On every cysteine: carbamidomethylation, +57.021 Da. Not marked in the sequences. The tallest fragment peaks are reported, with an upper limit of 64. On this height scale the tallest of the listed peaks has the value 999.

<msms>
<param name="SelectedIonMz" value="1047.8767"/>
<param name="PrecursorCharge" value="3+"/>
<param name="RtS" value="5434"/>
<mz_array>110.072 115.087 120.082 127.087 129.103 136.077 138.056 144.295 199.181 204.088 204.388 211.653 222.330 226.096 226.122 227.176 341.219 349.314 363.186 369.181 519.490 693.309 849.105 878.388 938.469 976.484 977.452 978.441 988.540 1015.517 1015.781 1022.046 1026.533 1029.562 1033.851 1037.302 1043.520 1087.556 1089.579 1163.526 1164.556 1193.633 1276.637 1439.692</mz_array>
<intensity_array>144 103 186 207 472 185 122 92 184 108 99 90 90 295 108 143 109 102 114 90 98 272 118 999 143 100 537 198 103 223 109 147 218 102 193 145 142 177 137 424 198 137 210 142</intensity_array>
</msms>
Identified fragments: 363.186 is y(3); 693.309 is y(7); 878.388 is y(9); 977.452 is y(10); 1163.526 is y(11); 1276.637 is y(12); 1439.692 is y(13); 227.176 is b(2); 341.219 is b(3); 129.103 is y(1)-H2O; 199.181 is a(2); 120.082 is F immonium; 136.077 is Y immonium
Candidate sequences:
1. LLNSNDAFVLKTPSTTYLWVGQGASDSEK, probability 90%
Modifications: none; Monoisotopic mass: 3140.5666 Da; Precursor mass error: +13.3 ppm; Explained intensity: 48%; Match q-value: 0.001; From protein: Gelsolin (GSN, A0ABM5F7C1); Organism: Pogona vitticeps; Order not shown by the fragments: S4-T16, G21-Q22, G23-D26, S27-K29

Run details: Organisms in this study: Anolis carolinensis and Pogona vitticeps. Sample details: material: back skin. The proteins had been digested by trypsin. The spectra come from Orbitrap Exploris 480, and fragmentation was by HCD.